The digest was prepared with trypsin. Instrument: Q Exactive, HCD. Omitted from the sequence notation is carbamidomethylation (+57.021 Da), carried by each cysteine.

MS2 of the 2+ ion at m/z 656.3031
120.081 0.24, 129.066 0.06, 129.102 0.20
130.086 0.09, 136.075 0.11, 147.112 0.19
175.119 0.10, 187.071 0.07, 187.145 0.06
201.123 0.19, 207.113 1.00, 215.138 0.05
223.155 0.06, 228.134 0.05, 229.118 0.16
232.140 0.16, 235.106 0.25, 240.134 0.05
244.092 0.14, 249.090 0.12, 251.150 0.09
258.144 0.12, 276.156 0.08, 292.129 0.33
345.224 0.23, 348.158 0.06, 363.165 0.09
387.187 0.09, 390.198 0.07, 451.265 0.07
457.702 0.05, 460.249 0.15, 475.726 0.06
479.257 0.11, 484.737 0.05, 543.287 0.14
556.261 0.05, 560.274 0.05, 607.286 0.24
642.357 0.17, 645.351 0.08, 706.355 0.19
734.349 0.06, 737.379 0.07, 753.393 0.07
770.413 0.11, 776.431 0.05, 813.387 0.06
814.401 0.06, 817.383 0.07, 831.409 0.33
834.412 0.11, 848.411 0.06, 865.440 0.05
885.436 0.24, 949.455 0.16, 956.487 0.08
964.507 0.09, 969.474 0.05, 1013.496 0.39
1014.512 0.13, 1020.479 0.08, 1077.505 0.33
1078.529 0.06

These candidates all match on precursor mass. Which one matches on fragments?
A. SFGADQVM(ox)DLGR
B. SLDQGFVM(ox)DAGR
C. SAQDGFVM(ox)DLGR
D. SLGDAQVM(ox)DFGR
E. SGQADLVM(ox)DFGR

Answer: A

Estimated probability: 99%
Assignments:
imm(F)	120.08
internal-GA	129.07
y1	175.12
internal-AD	187.07
internal-DL-CO	201.12
a2	207.11
internal-QV	228.13
internal-DL	229.12
y2	232.14
b2	235.11
internal-DQ	244.09
b3	292.13
y3	345.22
b4	363.17
y4	460.25
y5-CH4SO	543.29
y5	607.29
y6-CH4SO	642.36
y6	706.36
y7-CH4SO	770.41
y7-NH3	817.38
y7	834.41
y8-CH4SO	885.44
y10-CH4SO	1013.50
y9	1020.48
y10	1077.51